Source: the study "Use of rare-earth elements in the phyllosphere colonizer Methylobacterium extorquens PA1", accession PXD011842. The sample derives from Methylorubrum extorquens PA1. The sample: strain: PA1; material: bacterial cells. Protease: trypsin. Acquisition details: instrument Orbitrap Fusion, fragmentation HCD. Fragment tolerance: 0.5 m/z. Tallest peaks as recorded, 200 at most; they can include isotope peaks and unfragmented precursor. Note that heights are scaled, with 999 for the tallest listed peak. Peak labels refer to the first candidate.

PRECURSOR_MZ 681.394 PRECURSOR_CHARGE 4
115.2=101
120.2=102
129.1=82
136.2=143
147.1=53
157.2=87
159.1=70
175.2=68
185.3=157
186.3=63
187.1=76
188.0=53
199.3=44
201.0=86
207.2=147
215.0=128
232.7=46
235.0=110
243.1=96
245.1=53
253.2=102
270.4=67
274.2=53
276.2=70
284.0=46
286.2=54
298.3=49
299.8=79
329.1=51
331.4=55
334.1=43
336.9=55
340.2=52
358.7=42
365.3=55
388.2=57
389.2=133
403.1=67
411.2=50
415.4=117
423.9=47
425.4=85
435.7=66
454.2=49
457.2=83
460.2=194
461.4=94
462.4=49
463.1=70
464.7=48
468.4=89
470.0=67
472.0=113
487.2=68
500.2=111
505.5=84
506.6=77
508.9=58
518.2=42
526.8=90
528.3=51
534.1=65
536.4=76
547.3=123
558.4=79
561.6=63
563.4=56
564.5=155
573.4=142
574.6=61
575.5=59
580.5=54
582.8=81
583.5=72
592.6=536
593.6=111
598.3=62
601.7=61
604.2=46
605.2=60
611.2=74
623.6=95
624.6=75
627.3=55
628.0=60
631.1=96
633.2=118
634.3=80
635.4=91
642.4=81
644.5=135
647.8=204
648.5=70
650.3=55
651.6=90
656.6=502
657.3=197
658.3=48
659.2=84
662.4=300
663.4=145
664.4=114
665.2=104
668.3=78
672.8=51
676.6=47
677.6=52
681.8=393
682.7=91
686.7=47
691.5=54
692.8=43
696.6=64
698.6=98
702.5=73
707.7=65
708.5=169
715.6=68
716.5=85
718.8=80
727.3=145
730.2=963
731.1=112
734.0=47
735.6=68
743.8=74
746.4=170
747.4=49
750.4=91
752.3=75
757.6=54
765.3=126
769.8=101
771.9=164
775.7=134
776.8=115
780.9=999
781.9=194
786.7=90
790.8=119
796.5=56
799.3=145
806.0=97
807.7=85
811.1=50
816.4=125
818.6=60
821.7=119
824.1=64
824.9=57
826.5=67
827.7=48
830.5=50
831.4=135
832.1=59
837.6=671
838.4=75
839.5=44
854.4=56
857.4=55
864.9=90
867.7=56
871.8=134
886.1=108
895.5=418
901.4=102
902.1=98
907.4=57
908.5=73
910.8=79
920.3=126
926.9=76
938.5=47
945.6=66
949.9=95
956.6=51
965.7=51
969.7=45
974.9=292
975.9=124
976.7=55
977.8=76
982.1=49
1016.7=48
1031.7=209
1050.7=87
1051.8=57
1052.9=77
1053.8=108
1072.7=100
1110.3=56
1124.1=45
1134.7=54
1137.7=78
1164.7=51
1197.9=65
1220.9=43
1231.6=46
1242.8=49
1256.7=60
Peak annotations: y1 = 175.2, y12++ = 592.6, y13++ = 656.6, y14++ = 730.2, y15++ = 780.9, y18++ = 974.9, b5 = 563.4, b6 = 662.4, b7 = 775.7, b8++ = 468.4, b9 = 1050.7, b2-NH3 = 253.2, imm F = 120.2, b6 13C = 663.4, b9 13C = 1051.8
Shortlist:
1) LRPPVVIC(+57.02)DLTFQGSGLAGLALIRR - probable, 90%
Calculated mass: 2721.5476 Da
Bonds covered: 10 of 24
Measured neutral mass: 2721.547 Da